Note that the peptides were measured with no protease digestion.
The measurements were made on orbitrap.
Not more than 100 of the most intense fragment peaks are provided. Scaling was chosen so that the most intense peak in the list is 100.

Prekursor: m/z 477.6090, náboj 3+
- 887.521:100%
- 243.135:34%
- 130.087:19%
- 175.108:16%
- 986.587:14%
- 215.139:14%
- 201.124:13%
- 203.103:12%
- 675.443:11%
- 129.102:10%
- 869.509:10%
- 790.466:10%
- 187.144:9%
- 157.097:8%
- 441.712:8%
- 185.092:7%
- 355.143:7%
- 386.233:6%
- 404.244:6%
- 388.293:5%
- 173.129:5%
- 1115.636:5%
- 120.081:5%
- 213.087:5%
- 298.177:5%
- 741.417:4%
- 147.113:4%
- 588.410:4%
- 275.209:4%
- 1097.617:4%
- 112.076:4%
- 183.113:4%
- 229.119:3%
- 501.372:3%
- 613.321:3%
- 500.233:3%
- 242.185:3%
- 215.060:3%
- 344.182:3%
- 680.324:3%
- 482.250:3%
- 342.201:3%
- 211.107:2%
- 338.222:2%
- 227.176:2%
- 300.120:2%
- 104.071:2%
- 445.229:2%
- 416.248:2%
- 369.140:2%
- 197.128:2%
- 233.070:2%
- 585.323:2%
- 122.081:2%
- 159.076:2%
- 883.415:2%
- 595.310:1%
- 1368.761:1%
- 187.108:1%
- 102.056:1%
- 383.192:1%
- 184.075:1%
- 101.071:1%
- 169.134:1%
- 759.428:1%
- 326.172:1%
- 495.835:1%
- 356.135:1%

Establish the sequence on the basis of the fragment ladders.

The 3+ precursor ion, m/z 477.6090, has neutral mass 1429.805 Da.

Beginning at water plus a proton (19.018), read the y ions from the C-terminus:
y1 147.113: +128.095 = K
y2 275.209: +128.096 = K
y3 388.293: +113.084 = L/I
y4 501.372: +113.079 = L/I
y5 588.410: +87.038 = S
y6 675.443: +87.033 = S
y7 790.466: +115.023 = D
y8 887.521: +97.055 = P
y9 986.587: +99.066 = V
y10 1115.636: +129.049 = E
From the end of the y ladder to the whole peptide (MH+): 315.18 = a gap of unknown composition

Stepping through the b ions from the N-terminus, beginning from a proton (1.007):
b2 203.103: +202.096 = a gap that fits A + M, or C + V, or T + T (order open)
b4 445.229: +242.126 = a gap that fits E + L/I, or K + N (order open)

b 203.103 plus y 1115.636 differs from the neutral mass plus two protons by 113.08 = L/I

What the steps support is <202.096>LEVPDSSLLKK; they leave the rest open. Each L may be isoleucine.

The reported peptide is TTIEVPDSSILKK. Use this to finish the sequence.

TT weighs 202.095, for the gap of 202.096.
Calculated mass 1429.803 Da; observed 1429.805 Da.

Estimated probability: 99%
Ion assignments: 102.056 is E immonium, 129.102 is y1-H2O, 130.087 is y1-NH3, 147.113 is y1, 169.134 is int. VP-CO, 173.129 is int. SI-CO, 175.108 is a2, 183.113 is int. SI-H2O, 185.092 is b2-H2O, 187.144 is int. TI-CO, 197.128 is int. VP, 201.124 is int. SI, 203.103 is b2, 211.107 is int. EV-H2O, 213.087 is int. PD, 215.139 is int. TI, 227.176 is int. IL, 229.119 is int. EV, 242.185 is int. LK, 243.135 is int. IE, 275.209 is y2, 298.177 is b3-H2O, 300.120 is int. PDS, 326.172 is int. EVP, 338.222 is y6 2+, 342.201 is int. IEV, 344.182 is int. TIE, 388.293 is y3, 445.229 is b4, 500.233 is int. PDSSI, 501.372 is y4, 588.410 is y5, 613.321 is int. PDSSIL, 675.443 is y6, 790.466 is y7, 869.509 is y8-H2O, 887.521 is y8, 986.587 is y9, 1097.617 is y10-H2O, 1115.636 is y10